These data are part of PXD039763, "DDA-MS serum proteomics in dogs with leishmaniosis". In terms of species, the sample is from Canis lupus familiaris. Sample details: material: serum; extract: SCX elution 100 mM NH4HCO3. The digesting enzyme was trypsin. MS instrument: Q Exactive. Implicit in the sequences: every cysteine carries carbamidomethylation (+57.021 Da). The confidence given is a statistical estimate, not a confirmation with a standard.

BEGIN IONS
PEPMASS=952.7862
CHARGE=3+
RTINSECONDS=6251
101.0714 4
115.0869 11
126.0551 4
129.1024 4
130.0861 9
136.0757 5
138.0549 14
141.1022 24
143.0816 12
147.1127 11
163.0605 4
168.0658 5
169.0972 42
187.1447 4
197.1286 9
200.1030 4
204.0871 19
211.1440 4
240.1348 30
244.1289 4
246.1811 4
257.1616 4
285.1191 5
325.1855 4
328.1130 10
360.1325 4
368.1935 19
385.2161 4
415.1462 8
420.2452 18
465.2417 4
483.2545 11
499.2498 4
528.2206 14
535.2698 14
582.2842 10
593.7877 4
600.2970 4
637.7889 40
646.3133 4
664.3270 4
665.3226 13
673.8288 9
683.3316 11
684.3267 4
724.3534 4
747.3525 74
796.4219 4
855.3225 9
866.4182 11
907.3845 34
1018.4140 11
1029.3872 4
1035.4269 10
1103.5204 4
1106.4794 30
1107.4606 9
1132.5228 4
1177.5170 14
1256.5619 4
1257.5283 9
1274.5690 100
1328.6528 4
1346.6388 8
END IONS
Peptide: unassigned
Precursor neutral mass: 2855.337 Da